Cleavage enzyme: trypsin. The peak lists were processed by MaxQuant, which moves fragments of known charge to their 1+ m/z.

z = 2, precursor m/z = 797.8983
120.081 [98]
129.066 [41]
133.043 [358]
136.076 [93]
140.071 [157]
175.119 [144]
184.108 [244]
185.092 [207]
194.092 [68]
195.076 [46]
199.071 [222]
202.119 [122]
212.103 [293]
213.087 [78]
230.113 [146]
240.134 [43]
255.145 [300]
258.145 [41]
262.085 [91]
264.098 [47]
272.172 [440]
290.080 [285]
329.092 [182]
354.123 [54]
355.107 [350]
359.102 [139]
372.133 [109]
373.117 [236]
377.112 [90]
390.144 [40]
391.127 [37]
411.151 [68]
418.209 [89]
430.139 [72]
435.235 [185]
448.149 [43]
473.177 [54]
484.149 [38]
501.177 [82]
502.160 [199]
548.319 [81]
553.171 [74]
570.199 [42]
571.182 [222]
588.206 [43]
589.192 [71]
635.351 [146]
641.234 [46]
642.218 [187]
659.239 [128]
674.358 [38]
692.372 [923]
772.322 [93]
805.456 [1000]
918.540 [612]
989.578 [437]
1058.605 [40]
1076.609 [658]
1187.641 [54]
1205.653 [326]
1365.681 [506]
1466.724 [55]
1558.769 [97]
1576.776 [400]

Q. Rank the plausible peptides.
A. QTC(cam)ESAILGSLYPR
Reliability: 0.99

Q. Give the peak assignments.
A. 133.04 immonium C(cam), 136.08 immonium Y, 175.12 y1, 202.12 a2, 212.10 b2-H2O, 213.09 b2-NH3, 230.11 b2, 240.13 internal-LGS-H2O, 255.15 y2-NH3, 258.15 internal-LGS, 262.09 internal-TC(cam), 272.17 y2, 290.08 internal-C(cam)E, 359.10 internal-C(cam)ES-H2O, 372.13 b3-H2O, 373.12 b3-NH3, 377.11 internal-C(cam)ES, 390.14 b3, 391.13 internal-TC(cam)E, 418.21 y3-NH3, 435.24 y3, 448.15 internal-C(cam)ESA, 501.18 b4-H2O, 502.16 b4-NH3, 548.32 y4, 588.21 b5-H2O, 589.19 b5-NH3, 635.35 y5, 659.24 b6-H2O, 674.36 y6-H2O, 692.37 y6, 772.32 b7-H2O, 805.46 y7, 918.54 y8, 989.58 y9, 1058.61 y10-H2O, 1076.61 y10, 1187.64 y11-H2O, 1205.65 y11, 1365.68 y12, 1466.72 y13

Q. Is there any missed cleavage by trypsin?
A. No site was missed.

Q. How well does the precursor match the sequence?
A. m/z calculated: 797.8983. Resulting error: 0.0 ppm.